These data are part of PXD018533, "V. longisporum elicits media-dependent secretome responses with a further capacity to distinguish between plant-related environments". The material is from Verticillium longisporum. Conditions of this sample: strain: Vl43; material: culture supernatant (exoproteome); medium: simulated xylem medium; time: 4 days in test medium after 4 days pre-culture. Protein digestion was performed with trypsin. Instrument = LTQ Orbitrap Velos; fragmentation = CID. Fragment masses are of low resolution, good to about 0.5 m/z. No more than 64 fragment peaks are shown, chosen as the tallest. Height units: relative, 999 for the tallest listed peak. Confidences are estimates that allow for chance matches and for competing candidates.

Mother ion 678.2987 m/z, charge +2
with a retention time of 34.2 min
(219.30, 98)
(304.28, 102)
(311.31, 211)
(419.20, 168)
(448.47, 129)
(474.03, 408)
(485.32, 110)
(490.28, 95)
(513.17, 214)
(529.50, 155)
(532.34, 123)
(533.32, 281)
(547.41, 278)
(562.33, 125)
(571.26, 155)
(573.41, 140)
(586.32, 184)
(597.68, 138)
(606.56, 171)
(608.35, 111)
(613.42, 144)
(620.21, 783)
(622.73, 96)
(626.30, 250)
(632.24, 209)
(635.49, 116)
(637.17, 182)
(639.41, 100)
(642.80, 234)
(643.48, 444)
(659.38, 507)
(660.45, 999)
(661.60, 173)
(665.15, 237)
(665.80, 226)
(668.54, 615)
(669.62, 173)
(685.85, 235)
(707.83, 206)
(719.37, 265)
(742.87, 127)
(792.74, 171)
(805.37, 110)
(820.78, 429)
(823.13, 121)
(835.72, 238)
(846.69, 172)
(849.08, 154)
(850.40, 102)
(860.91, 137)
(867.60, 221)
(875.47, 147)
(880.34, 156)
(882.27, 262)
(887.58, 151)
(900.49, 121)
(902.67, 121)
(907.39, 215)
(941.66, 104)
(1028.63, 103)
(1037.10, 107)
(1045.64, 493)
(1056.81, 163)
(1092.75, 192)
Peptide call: YFYYVSGGDER
Assignment confidence: 99%
PTMs: none; Elemental formula: C63H82N14O20; Calculated mass: 1354.5830 Da; Explained intensity: 25%; Bonds covered: 8 of 10; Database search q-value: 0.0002; Precursor neutral mass: 1354.583 Da; Order not shown by the fragments: Y1-F2, E10-R11
Peaks accounted for: 304.28 is y2 +ER; 419.20 is y3 +D; 533.32 is y5 +GG; 620.21 is y6 +S; 719.37 is y7 +V; 882.27 is y8 +Y; 1045.64 is y9 +Y; 311.31 is b2 +YF; 474.03 is b3 +Y; 637.17 is b4 +Y; 880.34 is b7 +VSG; 805.37 is b6-H2O